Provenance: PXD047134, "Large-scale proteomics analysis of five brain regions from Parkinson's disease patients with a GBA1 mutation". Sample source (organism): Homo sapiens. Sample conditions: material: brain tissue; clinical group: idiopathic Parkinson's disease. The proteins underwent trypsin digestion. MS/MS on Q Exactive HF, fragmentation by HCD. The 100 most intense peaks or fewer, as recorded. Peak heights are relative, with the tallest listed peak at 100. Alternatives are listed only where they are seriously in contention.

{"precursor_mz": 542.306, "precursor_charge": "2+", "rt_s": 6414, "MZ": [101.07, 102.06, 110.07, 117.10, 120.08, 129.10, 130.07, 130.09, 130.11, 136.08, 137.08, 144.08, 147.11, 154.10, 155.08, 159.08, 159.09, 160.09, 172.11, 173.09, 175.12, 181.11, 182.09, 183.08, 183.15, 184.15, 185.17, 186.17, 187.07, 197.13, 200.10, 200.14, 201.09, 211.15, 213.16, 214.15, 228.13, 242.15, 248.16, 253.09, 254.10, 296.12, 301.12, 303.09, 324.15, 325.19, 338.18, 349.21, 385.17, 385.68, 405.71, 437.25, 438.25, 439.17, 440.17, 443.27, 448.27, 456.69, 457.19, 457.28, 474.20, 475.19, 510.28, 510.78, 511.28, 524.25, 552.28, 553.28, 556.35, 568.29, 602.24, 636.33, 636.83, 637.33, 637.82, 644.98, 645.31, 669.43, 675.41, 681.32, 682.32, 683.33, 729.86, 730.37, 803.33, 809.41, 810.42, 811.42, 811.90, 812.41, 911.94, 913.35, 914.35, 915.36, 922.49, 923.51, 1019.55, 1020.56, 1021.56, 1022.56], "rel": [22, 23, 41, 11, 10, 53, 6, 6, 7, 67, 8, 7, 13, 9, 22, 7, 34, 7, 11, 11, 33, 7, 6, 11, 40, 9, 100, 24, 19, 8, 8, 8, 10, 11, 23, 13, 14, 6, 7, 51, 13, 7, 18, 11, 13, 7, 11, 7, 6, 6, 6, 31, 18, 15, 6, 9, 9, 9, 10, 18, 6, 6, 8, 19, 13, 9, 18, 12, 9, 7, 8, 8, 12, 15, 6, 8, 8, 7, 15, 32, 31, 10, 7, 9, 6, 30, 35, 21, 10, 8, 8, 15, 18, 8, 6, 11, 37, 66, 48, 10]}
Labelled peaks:
- y1, 147.11
- y2, 248.16
- y3, 349.21
- y4, 448.27
- y6, 675.41
- y8²⁺, 443.27
- b3, 296.12
- b6, 636.33
- y1-H2O, 129.10
- y1-NH3, 130.09
- immonium Q, 101.07
- y1-H2O 13C, 130.11
Suggested sequence: [Gln->pyro-Glu]-QSPINIVTTK
Estimated confidence: 90%
Also possible: none close
Modified residues: cyclisation to pyroglutamate on the N-terminus
Monoisotopic mass: 1082.5972 Da
Cleavages seen: 7 of 9
Protein: Carbonic anhydrase 4 (CA4, P22748)
Organism: Homo sapiens
Precursor neutral mass: 1082.597 Da
Likely interfering peptide: LVQAEYWHDPIKEDVYR (4+, m/z 541.03): y1 175.12, b2 213.16, y3 437.25, y4 552.28, y6 809.41, y7 922.49, y8 1019.55